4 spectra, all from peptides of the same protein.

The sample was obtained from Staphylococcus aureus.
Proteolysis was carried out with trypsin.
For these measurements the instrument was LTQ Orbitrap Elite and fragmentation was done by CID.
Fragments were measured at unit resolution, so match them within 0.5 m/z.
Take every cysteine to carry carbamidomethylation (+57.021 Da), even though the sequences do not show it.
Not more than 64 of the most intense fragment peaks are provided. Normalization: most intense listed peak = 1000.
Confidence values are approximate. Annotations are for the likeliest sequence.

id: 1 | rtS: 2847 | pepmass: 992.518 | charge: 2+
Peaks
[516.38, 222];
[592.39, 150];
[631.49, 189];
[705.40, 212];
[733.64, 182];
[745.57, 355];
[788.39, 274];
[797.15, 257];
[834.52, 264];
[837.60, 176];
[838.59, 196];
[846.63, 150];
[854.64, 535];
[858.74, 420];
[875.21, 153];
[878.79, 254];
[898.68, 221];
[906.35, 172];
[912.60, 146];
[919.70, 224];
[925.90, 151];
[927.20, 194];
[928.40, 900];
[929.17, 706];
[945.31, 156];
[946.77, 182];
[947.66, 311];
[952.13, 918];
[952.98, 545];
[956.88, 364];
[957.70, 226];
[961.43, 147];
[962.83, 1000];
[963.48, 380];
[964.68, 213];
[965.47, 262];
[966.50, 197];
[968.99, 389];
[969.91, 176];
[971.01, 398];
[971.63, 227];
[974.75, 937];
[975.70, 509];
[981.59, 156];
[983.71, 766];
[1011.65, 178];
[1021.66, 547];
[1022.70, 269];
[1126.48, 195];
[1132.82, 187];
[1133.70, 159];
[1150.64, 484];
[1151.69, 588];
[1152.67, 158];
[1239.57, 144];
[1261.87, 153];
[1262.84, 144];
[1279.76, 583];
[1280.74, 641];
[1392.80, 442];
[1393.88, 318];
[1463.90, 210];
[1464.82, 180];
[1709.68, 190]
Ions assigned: 516.38 = y4; 631.49 = y5; 745.57 = y6; 858.74 = y7; 1021.66 = y8; 1150.64 = y9; 1279.76 = y10; 1392.80 = y11; 1463.90 = y12; 797.15 = y13(2+); 854.64 = y14(2+); 592.39 = b5; 705.40 = b6; 834.52 = b7; 963.48 = b8; 1126.48 = b9; 1239.57 = b10; 919.70 = b15(2+); 983.71 = parent-H2O(2+); 1022.70 = y8 isotope; 1393.88 = y11 isotope; 1464.82 = y12 isotope
Matches:
- YLDEALEEYINDLKKK (confident)

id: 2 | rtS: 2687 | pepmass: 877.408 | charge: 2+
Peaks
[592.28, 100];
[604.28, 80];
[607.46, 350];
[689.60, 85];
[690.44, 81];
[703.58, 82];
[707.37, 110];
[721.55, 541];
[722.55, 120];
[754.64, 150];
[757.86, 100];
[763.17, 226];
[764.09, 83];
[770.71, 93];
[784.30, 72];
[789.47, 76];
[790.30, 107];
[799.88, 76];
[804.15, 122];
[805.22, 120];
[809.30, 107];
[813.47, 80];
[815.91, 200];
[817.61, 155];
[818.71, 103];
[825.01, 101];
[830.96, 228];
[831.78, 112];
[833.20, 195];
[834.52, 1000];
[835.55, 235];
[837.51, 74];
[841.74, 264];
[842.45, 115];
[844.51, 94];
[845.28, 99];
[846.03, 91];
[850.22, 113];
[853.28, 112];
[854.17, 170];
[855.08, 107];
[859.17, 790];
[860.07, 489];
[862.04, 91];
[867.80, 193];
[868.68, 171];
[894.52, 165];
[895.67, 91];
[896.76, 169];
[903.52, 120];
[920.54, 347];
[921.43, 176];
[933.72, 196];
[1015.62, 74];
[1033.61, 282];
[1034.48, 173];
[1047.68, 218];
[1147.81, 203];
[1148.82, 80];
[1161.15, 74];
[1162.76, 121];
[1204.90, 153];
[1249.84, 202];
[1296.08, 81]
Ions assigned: 607.46 = y5; 721.55 = y6; 834.52 = y7; 933.72 = y8; 1047.68 = y9; 1162.76 = y10; 1249.84 = y11; 592.28 = b5; 707.37 = b6; 920.54 = b8; 1033.61 = b9; 817.61 = y7-NH3; 903.52 = b8-NH3; 1015.62 = b9-H2O; 722.55 = y6 isotope; 818.71 = y7-NH3 isotope; 835.55 = y7 isotope; 921.43 = b8 isotope; 1034.48 = b9 isotope
Matches:
- DLEM[Oxidation]SDNVLNGDLFR (confident)

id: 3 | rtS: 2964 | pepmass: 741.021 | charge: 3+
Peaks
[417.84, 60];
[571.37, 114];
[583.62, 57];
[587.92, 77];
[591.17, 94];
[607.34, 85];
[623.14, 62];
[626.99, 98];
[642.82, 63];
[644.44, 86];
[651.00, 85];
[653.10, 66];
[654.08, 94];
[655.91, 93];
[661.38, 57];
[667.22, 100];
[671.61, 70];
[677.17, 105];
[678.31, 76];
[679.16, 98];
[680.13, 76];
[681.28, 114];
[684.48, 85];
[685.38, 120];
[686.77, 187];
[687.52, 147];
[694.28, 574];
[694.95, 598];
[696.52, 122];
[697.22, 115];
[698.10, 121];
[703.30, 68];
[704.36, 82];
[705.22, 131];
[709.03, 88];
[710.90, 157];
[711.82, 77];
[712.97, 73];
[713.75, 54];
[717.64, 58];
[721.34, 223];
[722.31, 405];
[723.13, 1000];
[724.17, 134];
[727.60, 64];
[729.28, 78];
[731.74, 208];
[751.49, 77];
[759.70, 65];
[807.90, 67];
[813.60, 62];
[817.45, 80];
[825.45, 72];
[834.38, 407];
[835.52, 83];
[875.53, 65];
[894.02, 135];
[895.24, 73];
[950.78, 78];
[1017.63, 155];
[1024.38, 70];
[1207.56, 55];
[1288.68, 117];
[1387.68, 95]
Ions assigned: 607.34 = y5; 721.34 = y6; 834.38 = y7; 417.84 = y7(2+); 696.52 = b6; 825.45 = b7; 587.92 = b10(2+); 1288.68 = b11; 1387.68 = b12; 694.28 = b12(2+); 807.90 = b14(2+); 894.02 = b16(2+); 950.78 = b17(2+); 817.45 = y7-NH3; 685.38 = b12-H2O(2+); 704.36 = y6-NH3 or y18(3+); 835.52 = y7 isotope
Matches:
- [Gln->pyro-Glu]-QVEKDLEM[Oxidation]SDNVLNGDLFR (confident)

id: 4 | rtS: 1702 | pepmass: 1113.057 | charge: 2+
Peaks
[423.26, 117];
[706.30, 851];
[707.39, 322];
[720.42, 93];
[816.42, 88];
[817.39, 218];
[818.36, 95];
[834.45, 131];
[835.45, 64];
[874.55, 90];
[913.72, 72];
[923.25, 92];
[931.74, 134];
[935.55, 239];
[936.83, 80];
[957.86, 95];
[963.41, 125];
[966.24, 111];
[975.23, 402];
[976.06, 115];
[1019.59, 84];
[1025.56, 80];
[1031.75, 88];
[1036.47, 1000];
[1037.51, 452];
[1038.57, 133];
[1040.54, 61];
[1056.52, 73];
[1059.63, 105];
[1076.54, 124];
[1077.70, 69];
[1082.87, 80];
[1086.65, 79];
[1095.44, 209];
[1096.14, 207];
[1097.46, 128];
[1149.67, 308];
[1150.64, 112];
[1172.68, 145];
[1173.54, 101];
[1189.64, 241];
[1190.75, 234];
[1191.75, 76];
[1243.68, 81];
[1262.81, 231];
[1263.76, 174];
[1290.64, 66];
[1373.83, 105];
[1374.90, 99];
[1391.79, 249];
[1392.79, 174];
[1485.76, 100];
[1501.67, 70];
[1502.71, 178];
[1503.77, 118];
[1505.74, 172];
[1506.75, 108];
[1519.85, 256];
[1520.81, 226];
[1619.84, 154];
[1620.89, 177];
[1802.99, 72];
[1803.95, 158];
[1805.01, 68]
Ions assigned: 423.26 = y3; 706.30 = y6; 935.55 = y8; 1036.47 = y9; 1149.67 = y10; 1262.81 = y11; 1505.74 = y13; 1619.84 = y14; 874.55 = y15(2+); 931.74 = y16(2+); 975.23 = y17(2+); 1056.52 = y18(2+); 720.42 = b6; 963.41 = b8; 1076.54 = b9; 1189.64 = b10; 1290.64 = b11; 1519.85 = b13; 1802.99 = b16; 1019.59 = y9-NH3; 966.24 = y17-H2O(2+); 1059.63 = b9-NH3; 1172.68 = b10-NH3; 816.42 = b7-H2O or y7-H2O; 817.39 = y7-NH3 or b7-NH3; 834.45 = y7 or b7; 1373.83 = b12-H2O or y12-H2O; 1391.79 = y12 or b12; 707.39 = y6 isotope; 1037.51 = y9 isotope; 1077.70 = b9 isotope; 1150.64 = y10 isotope; 1173.54 = b10-NH3 isotope; 1263.76 = y11 isotope; 1506.75 = y13 isotope; 1520.81 = b13 isotope; 1620.89 = y14 isotope
Matches:
- IYSNKNNELITTQPADFEK (confident)

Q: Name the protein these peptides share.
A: Lipoteichoic acid synthase (ltaS, Q99VQ4).

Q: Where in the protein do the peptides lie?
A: YLDEALEEYINDLKKK (447-462), IYSNKNNELITTQPADFEK (579-597), QVEKDLEMSDNVLNGDLFR (601-619), DLEMSDNVLNGDLFR (605-619).

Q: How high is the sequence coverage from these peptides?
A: covered=54; length=646 residues; coverage=8%